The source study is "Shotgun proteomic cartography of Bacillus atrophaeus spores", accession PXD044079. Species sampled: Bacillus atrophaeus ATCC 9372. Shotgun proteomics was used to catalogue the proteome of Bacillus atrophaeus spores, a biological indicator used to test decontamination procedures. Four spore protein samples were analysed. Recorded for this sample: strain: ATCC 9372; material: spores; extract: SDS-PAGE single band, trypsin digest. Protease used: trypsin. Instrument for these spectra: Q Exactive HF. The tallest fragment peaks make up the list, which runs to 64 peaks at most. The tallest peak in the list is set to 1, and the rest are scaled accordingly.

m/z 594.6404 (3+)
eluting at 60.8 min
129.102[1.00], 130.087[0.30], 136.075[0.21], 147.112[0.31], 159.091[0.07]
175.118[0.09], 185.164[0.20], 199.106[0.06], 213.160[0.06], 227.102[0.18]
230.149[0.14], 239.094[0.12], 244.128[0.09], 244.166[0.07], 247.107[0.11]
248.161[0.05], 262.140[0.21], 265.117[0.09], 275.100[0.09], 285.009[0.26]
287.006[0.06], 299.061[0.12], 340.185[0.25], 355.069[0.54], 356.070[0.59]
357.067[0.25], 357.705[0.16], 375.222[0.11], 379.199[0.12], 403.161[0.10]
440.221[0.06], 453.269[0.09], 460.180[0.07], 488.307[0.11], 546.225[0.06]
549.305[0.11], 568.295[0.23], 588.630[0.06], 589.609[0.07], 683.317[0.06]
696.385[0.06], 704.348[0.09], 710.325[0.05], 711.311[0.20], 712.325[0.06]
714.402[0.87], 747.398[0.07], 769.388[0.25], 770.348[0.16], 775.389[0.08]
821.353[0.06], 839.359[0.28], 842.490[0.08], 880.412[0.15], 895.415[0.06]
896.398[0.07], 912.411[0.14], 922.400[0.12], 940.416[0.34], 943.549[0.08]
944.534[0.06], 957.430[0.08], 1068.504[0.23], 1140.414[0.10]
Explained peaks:
147.112,y1
262.140,y2
375.222,y3
488.307,y4
714.402,y6
357.705,y6^2
842.490,y7
943.549,y8
711.311,b5
839.359,b6
940.416,b7
1068.504,b8
704.348,b11^2
129.102,y1-H2O
130.087,y1-NH3
244.128,y2-H2O
696.385,y6-H2O
546.225,b4-H2O
821.353,b6-H2O
922.400,b7-H2O
683.317,a5
588.630,prec-H2O^3
340.185,PEL internal
453.269,PELL internal
568.295,PELLD internal
136.075,imm. Y
What it could be:
1. EDRYFQTKPELLDK (0.99)
PTMs: none
Formula: C80H124N20O26
Calculated mass: 1780.8996 Da
Mass error: -0.1 ppm
Explained intensity: 53%
Backbone bonds with an ion: 8 of 13
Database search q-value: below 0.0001
From protein: ATP-dependent zinc metalloprotease FtsH (ftsH, A0ABN3ZFS3)
Location: 461-474
Taxon: Bacillus atrophaeus
Residues whose order the peaks leave open: E1-F5, P9-E10